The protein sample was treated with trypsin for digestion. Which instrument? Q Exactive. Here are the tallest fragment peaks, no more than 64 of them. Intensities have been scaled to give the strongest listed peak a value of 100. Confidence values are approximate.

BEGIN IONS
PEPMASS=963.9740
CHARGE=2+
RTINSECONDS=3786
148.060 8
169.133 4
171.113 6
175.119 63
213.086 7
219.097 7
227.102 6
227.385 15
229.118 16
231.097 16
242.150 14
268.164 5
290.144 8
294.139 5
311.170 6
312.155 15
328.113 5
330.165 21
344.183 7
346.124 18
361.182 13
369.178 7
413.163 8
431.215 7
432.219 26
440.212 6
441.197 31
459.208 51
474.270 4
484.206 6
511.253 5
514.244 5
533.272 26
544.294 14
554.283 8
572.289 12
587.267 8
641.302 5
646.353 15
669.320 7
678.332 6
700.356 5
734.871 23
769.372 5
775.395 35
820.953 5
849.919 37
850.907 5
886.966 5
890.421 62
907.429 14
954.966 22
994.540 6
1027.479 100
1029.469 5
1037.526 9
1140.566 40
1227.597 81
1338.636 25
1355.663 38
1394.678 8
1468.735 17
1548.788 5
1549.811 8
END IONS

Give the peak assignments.
175.119 = y1; 213.086 = int TE-18; 229.118 = b2; 231.097 = int TE; 242.150 = int LQ; 290.144 = y2; 312.155 = b3-18; 328.113 = int DTE-18; 330.165 = b3; 344.183 = int TEL; 346.124 = int DTE; 361.182 = y3; 431.215 = a4; 432.219 = y4; 441.197 = b4-18; 459.208 = b4; 514.244 = y9(2+); 533.272 = y5; 544.294 = a5; 554.283 = b5-18; 572.289 = b5; 641.302 = b11(2+); 646.353 = y6; 669.320 = y12-18(2+); 678.332 = y12(2+); 700.356 = b6; 734.871 = y13(2+); 769.372 = b7-18; 775.395 = y7; 849.919 = y15(2+); 890.421 = y8; 907.429 = y16(2+); 954.966 = precursor-18(2+); 1027.479 = y9; 1037.526 = b9; 1140.566 = y10; 1227.597 = y11; 1338.636 = y12-17; 1355.663 = y12; 1394.678 = b12; 1468.735 = y13

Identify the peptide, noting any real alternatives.
IDTELQSLHDELTAADR, 0.99

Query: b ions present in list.
b2, b3, b4, b5, b6, b9, b11 and b12.

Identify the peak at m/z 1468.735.
The m/z 1468.735 peak is y13, meaning the last 13 residues (LQSLHDELTAADR), charge 1+.

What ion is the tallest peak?
The annotation at m/z 1027.479 is y9, which stands for the last 9 residues (HDELTAADR), charge 1+.

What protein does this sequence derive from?
DNA helicase (MXAN_0520, Q1DEY4), residues 490 to 506.